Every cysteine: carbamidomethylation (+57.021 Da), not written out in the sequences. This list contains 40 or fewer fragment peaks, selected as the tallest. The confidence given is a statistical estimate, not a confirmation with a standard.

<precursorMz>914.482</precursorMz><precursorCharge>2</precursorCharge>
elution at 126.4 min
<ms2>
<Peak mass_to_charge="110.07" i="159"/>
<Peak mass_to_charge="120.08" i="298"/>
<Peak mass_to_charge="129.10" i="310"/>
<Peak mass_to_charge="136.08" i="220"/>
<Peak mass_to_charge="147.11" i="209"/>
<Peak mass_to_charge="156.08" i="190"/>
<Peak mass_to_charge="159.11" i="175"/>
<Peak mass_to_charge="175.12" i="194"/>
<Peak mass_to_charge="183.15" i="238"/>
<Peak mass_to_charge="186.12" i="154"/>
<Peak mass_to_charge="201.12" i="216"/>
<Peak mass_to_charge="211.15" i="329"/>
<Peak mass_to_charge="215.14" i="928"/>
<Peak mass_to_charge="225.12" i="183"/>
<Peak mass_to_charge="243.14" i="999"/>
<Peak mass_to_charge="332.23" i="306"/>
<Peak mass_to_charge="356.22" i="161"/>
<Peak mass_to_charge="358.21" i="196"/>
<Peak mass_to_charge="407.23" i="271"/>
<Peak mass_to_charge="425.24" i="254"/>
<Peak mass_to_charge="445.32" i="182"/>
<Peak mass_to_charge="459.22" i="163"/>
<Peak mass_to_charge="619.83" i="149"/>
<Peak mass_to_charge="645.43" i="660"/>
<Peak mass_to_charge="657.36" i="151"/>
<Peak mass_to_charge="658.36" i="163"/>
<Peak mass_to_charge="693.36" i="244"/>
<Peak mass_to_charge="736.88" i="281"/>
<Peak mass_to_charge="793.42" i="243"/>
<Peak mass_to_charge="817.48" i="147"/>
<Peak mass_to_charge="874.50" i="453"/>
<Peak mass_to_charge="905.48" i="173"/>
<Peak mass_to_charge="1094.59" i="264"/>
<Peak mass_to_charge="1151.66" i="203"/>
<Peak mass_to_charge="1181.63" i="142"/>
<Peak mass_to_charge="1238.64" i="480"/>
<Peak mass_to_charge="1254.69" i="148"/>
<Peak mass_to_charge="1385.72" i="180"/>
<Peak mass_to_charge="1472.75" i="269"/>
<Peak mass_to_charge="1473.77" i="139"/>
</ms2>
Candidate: EIISFGSGYGGN(deam)SLLGKK (very high, 99%)
Mods: deamidation on N12; Molecular formula: C82H130N20O27; Backbone bonds with an ion: 12 of 17; Neutral mass: 1826.949 Da; Order taken from the database: E1-I2, G8-Y9, G11-N12, S13-L14, G16-K17
Marked peaks:
120.08: Imm-F
129.10: y1-H2O
136.08: Imm-Y
147.11: y1
186.12: int GK
201.12: int IS
215.14: a2
225.12: b2-H2O
243.14: b2
332.23: y3
356.22: b3
425.24: b4-H2O
445.32: y4
619.83: y13 2+
645.43: y6
693.36: y14 2+
736.88: y15 2+
793.42: y16 2+
817.48: y8
874.50: y9
905.48: p-H2O 2+
1094.59: y11
1181.63: y12
1238.64: y13
1385.72: y14
1472.75: y15

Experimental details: The sample originates from Homo sapiens. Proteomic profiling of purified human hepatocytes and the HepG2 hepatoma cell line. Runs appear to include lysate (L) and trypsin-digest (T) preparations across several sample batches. Sample details: method: Q Exactive, LC-MS/MS. Digest: trypsin. Which fragmentation method? HCD.